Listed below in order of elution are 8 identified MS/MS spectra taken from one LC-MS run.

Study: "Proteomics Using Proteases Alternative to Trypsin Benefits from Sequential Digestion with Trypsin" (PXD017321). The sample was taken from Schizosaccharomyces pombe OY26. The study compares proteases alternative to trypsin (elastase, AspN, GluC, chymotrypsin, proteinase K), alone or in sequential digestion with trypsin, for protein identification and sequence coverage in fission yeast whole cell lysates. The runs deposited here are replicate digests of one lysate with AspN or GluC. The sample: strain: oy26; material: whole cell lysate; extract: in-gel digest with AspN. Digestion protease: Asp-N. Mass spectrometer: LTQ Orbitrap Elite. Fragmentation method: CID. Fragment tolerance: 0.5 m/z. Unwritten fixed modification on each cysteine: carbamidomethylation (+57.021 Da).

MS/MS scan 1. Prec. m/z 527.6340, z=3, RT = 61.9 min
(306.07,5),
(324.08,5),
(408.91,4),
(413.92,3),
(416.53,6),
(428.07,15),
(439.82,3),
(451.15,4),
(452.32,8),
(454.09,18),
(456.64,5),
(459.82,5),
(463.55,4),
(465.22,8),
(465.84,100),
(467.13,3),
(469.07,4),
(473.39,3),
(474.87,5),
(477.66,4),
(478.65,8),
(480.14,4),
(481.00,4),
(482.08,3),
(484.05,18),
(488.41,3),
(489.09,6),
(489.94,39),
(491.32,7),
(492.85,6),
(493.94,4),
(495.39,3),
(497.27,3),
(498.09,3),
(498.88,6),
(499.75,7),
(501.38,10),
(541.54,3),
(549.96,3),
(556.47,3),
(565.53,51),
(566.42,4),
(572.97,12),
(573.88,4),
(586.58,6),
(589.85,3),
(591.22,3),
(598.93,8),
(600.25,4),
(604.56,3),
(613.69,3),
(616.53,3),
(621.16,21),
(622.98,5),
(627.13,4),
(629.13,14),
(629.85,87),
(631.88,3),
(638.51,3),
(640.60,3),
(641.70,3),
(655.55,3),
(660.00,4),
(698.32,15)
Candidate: DAHQSLLATRVRTI [confident, 99%]
Elemental formula: C67H117N23O21
Bonds covered: 5 of 13
Fragment assignments:
(306.07,5) <none>,
(324.08,5) <b3>,
(408.91,4) <none>,
(413.92,3) <none>,
(416.53,6) <none>,
(428.07,15) <none>,
(439.82,3) <none>,
(451.15,4) <none>,
(452.32,8) <none>,
(454.09,18) <none>,
(456.64,5) <none>,
(459.82,5) <none>,
(463.55,4) <none>,
(465.22,8) <y8++>,
(465.84,100) <none>,
(467.13,3) <none>,
(469.07,4) <none>,
(473.39,3) <none>,
(474.87,5) <none>,
(477.66,4) <none>,
(478.65,8) <none>,
(480.14,4) <none>,
(481.00,4) <none>,
(482.08,3) <none>,
(484.05,18) <none>,
(488.41,3) <y4>,
(489.09,6) <none>,
(489.94,39) <none>,
(491.32,7) <none>,
(492.85,6) <none>,
(493.94,4) <none>,
(495.39,3) <none>,
(497.27,3) <none>,
(498.09,3) <none>,
(498.88,6) <none>,
(499.75,7) <none>,
(501.38,10) <none>,
(541.54,3) <none>,
(549.96,3) <none>,
(556.47,3) <none>,
(565.53,51) <y10++>,
(566.42,4) <none>,
(572.97,12) <none>,
(573.88,4) <none>,
(586.58,6) <none>,
(589.85,3) <none>,
(591.22,3) <none>,
(598.93,8) <none>,
(600.25,4) <none>,
(604.56,3) <none>,
(613.69,3) <none>,
(616.53,3) <none>,
(621.16,21) <none>,
(622.98,5) <none>,
(627.13,4) <none>,
(629.13,14) <none>,
(629.85,87) <y11++>,
(631.88,3) <none>,
(638.51,3) <none>,
(640.60,3) <none>,
(641.70,3) <none>,
(655.55,3) <none>,
(660.00,4) <none>,
(698.32,15) <y12++>

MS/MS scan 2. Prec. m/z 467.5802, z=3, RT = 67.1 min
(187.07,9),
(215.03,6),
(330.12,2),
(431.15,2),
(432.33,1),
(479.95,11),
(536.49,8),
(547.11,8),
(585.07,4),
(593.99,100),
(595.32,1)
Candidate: DVDLPALSEKDKA [fairly confident, 90%]
Elemental formula: C60H101N15O23
Bonds covered: 3 of 12
Fragment assignments:
(187.07,9) <a2>,
(215.03,6) <b2>,
(330.12,2) <b3>,
(431.15,2) <none>,
(432.33,1) <none>,
(479.95,11) <y9++>,
(536.49,8) <y10++>,
(547.11,8) <none>,
(585.07,4) <y11-H2O++>,
(593.99,100) <y11++>,
(595.32,1) <none>

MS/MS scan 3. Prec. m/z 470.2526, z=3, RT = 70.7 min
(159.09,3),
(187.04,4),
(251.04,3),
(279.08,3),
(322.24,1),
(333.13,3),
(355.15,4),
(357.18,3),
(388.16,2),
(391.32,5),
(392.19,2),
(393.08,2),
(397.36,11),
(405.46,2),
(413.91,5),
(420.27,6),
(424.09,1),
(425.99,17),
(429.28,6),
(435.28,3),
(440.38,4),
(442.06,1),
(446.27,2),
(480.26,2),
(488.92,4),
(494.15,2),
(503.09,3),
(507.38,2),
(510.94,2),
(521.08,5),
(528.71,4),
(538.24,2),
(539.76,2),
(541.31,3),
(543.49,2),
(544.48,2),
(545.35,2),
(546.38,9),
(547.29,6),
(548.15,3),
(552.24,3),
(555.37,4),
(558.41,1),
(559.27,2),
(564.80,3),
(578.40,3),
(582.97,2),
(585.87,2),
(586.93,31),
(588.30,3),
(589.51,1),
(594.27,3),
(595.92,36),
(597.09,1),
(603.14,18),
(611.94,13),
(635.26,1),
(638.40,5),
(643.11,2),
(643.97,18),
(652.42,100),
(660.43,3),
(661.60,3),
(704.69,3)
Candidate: DALDKIRYQSLS [confident, 99%]
Elemental formula: C61H101N17O21
Bonds covered: 4 of 11
Fragment assignments:
(159.09,3) <a2>,
(187.04,4) <b2>,
(251.04,3) <none>,
(279.08,3) <none>,
(322.24,1) <none>,
(333.13,3) <none>,
(355.15,4) <none>,
(357.18,3) <none>,
(388.16,2) <none>,
(391.32,5) <none>,
(392.19,2) <none>,
(393.08,2) <none>,
(397.36,11) <none>,
(405.46,2) <none>,
(413.91,5) <none>,
(420.27,6) <none>,
(424.09,1) <none>,
(425.99,17) <none>,
(429.28,6) <none>,
(435.28,3) <none>,
(440.38,4) <none>,
(442.06,1) <none>,
(446.27,2) <none>,
(480.26,2) <none>,
(488.92,4) <none>,
(494.15,2) <none>,
(503.09,3) <none>,
(507.38,2) <none>,
(510.94,2) <none>,
(521.08,5) <none>,
(528.71,4) <none>,
(538.24,2) <none>,
(539.76,2) <none>,
(541.31,3) <none>,
(543.49,2) <none>,
(544.48,2) <none>,
(545.35,2) <none>,
(546.38,9) <y9-H2O++>,
(547.29,6) <none>,
(548.15,3) <none>,
(552.24,3) <none>,
(555.37,4) <y9++>,
(558.41,1) <none>,
(559.27,2) <none>,
(564.80,3) <none>,
(578.40,3) <none>,
(582.97,2) <none>,
(585.87,2) <none>,
(586.93,31) <b10-H2O++>,
(588.30,3) <none>,
(589.51,1) <none>,
(594.27,3) <none>,
(595.92,36) <b10++>,
(597.09,1) <none>,
(603.14,18) <y10-H2O++ or y10-NH3++>,
(611.94,13) <y10++>,
(635.26,1) <none>,
(638.40,5) <none>,
(643.11,2) <none>,
(643.97,18) <none>,
(652.42,100) <b11++>,
(660.43,3) <none>,
(661.60,3) <none>,
(704.69,3) <none>

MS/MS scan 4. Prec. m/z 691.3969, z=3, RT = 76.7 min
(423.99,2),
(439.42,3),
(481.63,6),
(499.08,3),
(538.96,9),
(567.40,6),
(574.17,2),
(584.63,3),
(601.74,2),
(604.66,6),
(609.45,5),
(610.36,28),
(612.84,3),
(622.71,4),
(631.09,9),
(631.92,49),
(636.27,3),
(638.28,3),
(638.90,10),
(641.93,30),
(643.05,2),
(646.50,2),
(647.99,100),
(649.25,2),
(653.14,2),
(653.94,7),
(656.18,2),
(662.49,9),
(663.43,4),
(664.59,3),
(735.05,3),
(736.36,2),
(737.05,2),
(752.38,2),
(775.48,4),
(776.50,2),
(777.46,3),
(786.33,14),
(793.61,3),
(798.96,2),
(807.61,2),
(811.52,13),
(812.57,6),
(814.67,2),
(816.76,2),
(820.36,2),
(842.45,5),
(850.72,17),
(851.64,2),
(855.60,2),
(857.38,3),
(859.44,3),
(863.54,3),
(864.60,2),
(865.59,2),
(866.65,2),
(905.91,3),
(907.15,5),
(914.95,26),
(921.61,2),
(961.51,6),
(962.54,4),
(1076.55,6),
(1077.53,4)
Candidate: DVLRYKADDGKPLVEKIL [confident, 99%]
Elemental formula: C94H158N24O28
Bonds covered: 7 of 17
Fragment assignments:
(423.99,2) <none>,
(439.42,3) <none>,
(481.63,6) <none>,
(499.08,3) <none>,
(538.96,9) <b9++>,
(567.40,6) <none>,
(574.17,2) <none>,
(584.63,3) <none>,
(601.74,2) <none>,
(604.66,6) <none>,
(609.45,5) <none>,
(610.36,28) <b16+++>,
(612.84,3) <none>,
(622.71,4) <none>,
(631.09,9) <b11++>,
(631.92,49) <none>,
(636.27,3) <none>,
(638.28,3) <none>,
(638.90,10) <none>,
(641.93,30) <none>,
(643.05,2) <none>,
(646.50,2) <none>,
(647.99,100) <b17+++>,
(649.25,2) <none>,
(653.14,2) <none>,
(653.94,7) <none>,
(656.18,2) <none>,
(662.49,9) <none>,
(663.43,4) <none>,
(664.59,3) <none>,
(735.05,3) <none>,
(736.36,2) <none>,
(737.05,2) <none>,
(752.38,2) <none>,
(775.48,4) <b6>,
(776.50,2) <b6 M+1>,
(777.46,3) <none>,
(786.33,14) <b14++ or y14-H2O++>,
(793.61,3) <none>,
(798.96,2) <none>,
(807.61,2) <none>,
(811.52,13) <y7>,
(812.57,6) <y7 M+1>,
(814.67,2) <none>,
(816.76,2) <none>,
(820.36,2) <none>,
(842.45,5) <none>,
(850.72,17) <b15++>,
(851.64,2) <none>,
(855.60,2) <none>,
(857.38,3) <none>,
(859.44,3) <none>,
(863.54,3) <none>,
(864.60,2) <none>,
(865.59,2) <none>,
(866.65,2) <none>,
(905.91,3) <none>,
(907.15,5) <none>,
(914.95,26) <b16++>,
(921.61,2) <none>,
(961.51,6) <b8>,
(962.54,4) <b8 M+1>,
(1076.55,6) <b9>,
(1077.53,4) <b9 M+1>

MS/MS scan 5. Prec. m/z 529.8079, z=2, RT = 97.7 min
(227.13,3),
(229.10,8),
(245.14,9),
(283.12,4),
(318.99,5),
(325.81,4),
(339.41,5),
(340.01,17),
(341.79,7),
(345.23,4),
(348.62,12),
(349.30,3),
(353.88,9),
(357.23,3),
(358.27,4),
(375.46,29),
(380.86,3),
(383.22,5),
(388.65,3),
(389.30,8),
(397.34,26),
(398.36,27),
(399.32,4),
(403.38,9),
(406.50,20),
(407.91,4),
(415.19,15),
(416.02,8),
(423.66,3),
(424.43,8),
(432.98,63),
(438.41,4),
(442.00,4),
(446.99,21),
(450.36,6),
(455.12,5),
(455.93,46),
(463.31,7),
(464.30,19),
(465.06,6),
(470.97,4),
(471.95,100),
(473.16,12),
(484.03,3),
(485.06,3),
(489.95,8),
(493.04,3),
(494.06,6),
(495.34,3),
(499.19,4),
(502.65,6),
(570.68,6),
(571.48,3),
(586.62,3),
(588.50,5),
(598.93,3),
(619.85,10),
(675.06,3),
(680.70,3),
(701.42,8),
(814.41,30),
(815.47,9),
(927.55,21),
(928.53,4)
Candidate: DKTQDLLLL [confident, 99%]
Elemental formula: C47H83N11O16
Bonds covered: 5 of 8
Fragment assignments:
(227.13,3) <none>,
(229.10,8) <none>,
(245.14,9) <y2>,
(283.12,4) <none>,
(318.99,5) <none>,
(325.81,4) <none>,
(339.41,5) <none>,
(340.01,17) <none>,
(341.79,7) <none>,
(345.23,4) <b3>,
(348.62,12) <none>,
(349.30,3) <none>,
(353.88,9) <none>,
(357.23,3) <none>,
(358.27,4) <y3>,
(375.46,29) <none>,
(380.86,3) <none>,
(383.22,5) <none>,
(388.65,3) <none>,
(389.30,8) <none>,
(397.34,26) <none>,
(398.36,27) <none>,
(399.32,4) <none>,
(403.38,9) <none>,
(406.50,20) <none>,
(407.91,4) <none>,
(415.19,15) <none>,
(416.02,8) <none>,
(423.66,3) <none>,
(424.43,8) <none>,
(432.98,63) <none>,
(438.41,4) <none>,
(442.00,4) <none>,
(446.99,21) <none>,
(450.36,6) <none>,
(455.12,5) <b4-H2O>,
(455.93,46) <none>,
(463.31,7) <none>,
(464.30,19) <b8++>,
(465.06,6) <none>,
(470.97,4) <none>,
(471.95,100) <none>,
(473.16,12) <none>,
(484.03,3) <none>,
(485.06,3) <none>,
(489.95,8) <none>,
(493.04,3) <none>,
(494.06,6) <none>,
(495.34,3) <none>,
(499.19,4) <none>,
(502.65,6) <none>,
(570.68,6) <none>,
(571.48,3) <none>,
(586.62,3) <none>,
(588.50,5) <none>,
(598.93,3) <none>,
(619.85,10) <none>,
(675.06,3) <none>,
(680.70,3) <none>,
(701.42,8) <b6>,
(814.41,30) <b7>,
(815.47,9) <y7>,
(927.55,21) <b8>,
(928.53,4) <b8 M+1>

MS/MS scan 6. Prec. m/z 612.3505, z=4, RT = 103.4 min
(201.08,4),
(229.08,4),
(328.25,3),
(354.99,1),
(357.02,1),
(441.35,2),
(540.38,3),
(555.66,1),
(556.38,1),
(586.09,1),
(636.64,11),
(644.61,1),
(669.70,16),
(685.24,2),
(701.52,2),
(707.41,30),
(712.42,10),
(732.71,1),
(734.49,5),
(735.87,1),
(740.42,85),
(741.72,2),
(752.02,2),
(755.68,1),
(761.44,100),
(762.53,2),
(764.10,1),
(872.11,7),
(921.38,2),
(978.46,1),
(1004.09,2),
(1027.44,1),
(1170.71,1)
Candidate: DIVLVGGSTRIPKVQRLVSDFF [fairly confident, 90%]
Elemental formula: C112H184N30O31
Bonds covered: 6 of 21
Fragment assignments:
(201.08,4) <a2>,
(229.08,4) <b2>,
(328.25,3) <b3>,
(354.99,1) <none>,
(357.02,1) <none>,
(441.35,2) <b4>,
(540.38,3) <b5>,
(555.66,1) <none>,
(556.38,1) <none>,
(586.09,1) <none>,
(636.64,11) <y17+++>,
(644.61,1) <none>,
(669.70,16) <y18+++>,
(685.24,2) <none>,
(701.52,2) <none>,
(707.41,30) <y19+++>,
(712.42,10) <b20+++>,
(732.71,1) <none>,
(734.49,5) <none>,
(735.87,1) <none>,
(740.42,85) <y20+++>,
(741.72,2) <none>,
(752.02,2) <none>,
(755.68,1) <none>,
(761.44,100) <b21+++>,
(762.53,2) <none>,
(764.10,1) <none>,
(872.11,7) <none>,
(921.38,2) <none>,
(978.46,1) <none>,
(1004.09,2) <none>,
(1027.44,1) <none>,
(1170.71,1) <none>

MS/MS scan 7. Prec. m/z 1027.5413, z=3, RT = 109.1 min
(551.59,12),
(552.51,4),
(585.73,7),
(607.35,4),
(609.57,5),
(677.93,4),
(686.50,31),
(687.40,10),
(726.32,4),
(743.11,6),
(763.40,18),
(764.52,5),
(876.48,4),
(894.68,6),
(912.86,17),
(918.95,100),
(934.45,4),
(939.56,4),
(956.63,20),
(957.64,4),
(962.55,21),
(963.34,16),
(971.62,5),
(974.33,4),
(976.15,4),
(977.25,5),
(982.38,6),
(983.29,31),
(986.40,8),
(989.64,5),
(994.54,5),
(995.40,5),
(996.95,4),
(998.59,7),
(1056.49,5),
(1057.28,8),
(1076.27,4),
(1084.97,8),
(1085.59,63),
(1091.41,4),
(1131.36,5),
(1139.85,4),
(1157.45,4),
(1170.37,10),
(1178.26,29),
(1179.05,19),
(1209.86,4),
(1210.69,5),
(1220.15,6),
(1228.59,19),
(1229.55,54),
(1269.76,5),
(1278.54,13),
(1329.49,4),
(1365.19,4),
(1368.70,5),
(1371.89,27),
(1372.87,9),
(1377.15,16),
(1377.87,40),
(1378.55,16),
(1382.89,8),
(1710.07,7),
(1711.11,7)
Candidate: DVLPTVTWGTSPQDVIPINGNIPDPAHVK [fairly confident, 90%]
Elemental formula: C139H218N36O43
Bonds covered: 12 of 28
Fragment assignments:
(551.59,12) <y5>,
(552.51,4) <y5 M+1>,
(585.73,7) <none>,
(607.35,4) <none>,
(609.57,5) <none>,
(677.93,4) <none>,
(686.50,31) <y13++>,
(687.40,10) <none>,
(726.32,4) <none>,
(743.11,6) <y14++>,
(763.40,18) <y7>,
(764.52,5) <y7 M+1>,
(876.48,4) <y8>,
(894.68,6) <b8-H2O>,
(912.86,17) <b8 or y26-H2O+++>,
(918.95,100) <y26+++>,
(934.45,4) <none>,
(939.56,4) <none>,
(956.63,20) <y27+++>,
(957.64,4) <none>,
(962.55,21) <y18++>,
(963.34,16) <none>,
(971.62,5) <none>,
(974.33,4) <none>,
(976.15,4) <none>,
(977.25,5) <none>,
(982.38,6) <none>,
(983.29,31) <none>,
(986.40,8) <none>,
(989.64,5) <none>,
(994.54,5) <none>,
(995.40,5) <none>,
(996.95,4) <none>,
(998.59,7) <none>,
(1056.49,5) <none>,
(1057.28,8) <none>,
(1076.27,4) <none>,
(1084.97,8) <none>,
(1085.59,63) <none>,
(1091.41,4) <none>,
(1131.36,5) <none>,
(1139.85,4) <b11-H2O>,
(1157.45,4) <none>,
(1170.37,10) <none>,
(1178.26,29) <y22++>,
(1179.05,19) <none>,
(1209.86,4) <none>,
(1210.69,5) <none>,
(1220.15,6) <none>,
(1228.59,19) <y23++>,
(1229.55,54) <none>,
(1269.76,5) <none>,
(1278.54,13) <y24++>,
(1329.49,4) <none>,
(1365.19,4) <none>,
(1368.70,5) <none>,
(1371.89,27) <y13>,
(1372.87,9) <y13 M+1>,
(1377.15,16) <y26++>,
(1377.87,40) <none>,
(1378.55,16) <none>,
(1382.89,8) <b13>,
(1710.07,7) <b16>,
(1711.11,7) <b16 M+1>

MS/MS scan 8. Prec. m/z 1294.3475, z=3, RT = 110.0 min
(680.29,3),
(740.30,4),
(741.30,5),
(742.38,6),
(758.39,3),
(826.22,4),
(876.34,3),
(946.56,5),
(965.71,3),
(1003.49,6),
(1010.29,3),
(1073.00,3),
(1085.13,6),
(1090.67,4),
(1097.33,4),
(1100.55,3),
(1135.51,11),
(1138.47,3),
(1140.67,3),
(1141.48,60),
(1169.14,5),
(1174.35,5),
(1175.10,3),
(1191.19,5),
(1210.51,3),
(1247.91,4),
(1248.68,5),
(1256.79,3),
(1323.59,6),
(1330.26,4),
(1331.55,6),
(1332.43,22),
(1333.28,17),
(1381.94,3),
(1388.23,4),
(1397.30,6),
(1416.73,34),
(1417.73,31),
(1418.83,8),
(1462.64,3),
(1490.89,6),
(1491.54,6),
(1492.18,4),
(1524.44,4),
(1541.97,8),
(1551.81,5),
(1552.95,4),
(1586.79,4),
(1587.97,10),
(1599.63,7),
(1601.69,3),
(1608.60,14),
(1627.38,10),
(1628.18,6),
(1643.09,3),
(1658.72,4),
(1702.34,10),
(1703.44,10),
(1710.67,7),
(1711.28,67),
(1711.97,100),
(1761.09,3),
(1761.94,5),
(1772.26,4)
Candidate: DVFVPAGNTGMEPGKTSFFQALGIPTKITRGTIEITS [fairly confident, 90%]
Elemental formula: C174H278N44O54S
Bonds covered: 9 of 36
Fragment assignments:
(680.29,3) <none>,
(740.30,4) <none>,
(741.30,5) <none>,
(742.38,6) <none>,
(758.39,3) <none>,
(826.22,4) <none>,
(876.34,3) <y8>,
(946.56,5) <none>,
(965.71,3) <none>,
(1003.49,6) <none>,
(1010.29,3) <none>,
(1073.00,3) <none>,
(1085.13,6) <none>,
(1090.67,4) <y10>,
(1097.33,4) <y20++>,
(1100.55,3) <none>,
(1135.51,11) <none>,
(1138.47,3) <none>,
(1140.67,3) <y21++>,
(1141.48,60) <none>,
(1169.14,5) <none>,
(1174.35,5) <none>,
(1175.10,3) <none>,
(1191.19,5) <y22++>,
(1210.51,3) <none>,
(1247.91,4) <none>,
(1248.68,5) <none>,
(1256.79,3) <none>,
(1323.59,6) <none>,
(1330.26,4) <none>,
(1331.55,6) <none>,
(1332.43,22) <y25++ or b26++>,
(1333.28,17) <none>,
(1381.94,3) <none>,
(1388.23,4) <none>,
(1397.30,6) <none>,
(1416.73,34) <y13>,
(1417.73,31) <y13 M+1>,
(1418.83,8) <none>,
(1462.64,3) <none>,
(1490.89,6) <y28++>,
(1491.54,6) <none>,
(1492.18,4) <none>,
(1524.44,4) <none>,
(1541.97,8) <none>,
(1551.81,5) <none>,
(1552.95,4) <none>,
(1586.79,4) <y15>,
(1587.97,10) <none>,
(1599.63,7) <none>,
(1601.69,3) <b16>,
(1608.60,14) <none>,
(1627.38,10) <none>,
(1628.18,6) <none>,
(1643.09,3) <none>,
(1658.72,4) <none>,
(1702.34,10) <y33-NH3++ or y33-H2O++>,
(1703.44,10) <none>,
(1710.67,7) <none>,
(1711.28,67) <y33++>,
(1711.97,100) <none>,
(1761.09,3) <none>,
(1761.94,5) <none>,
(1772.26,4) <none>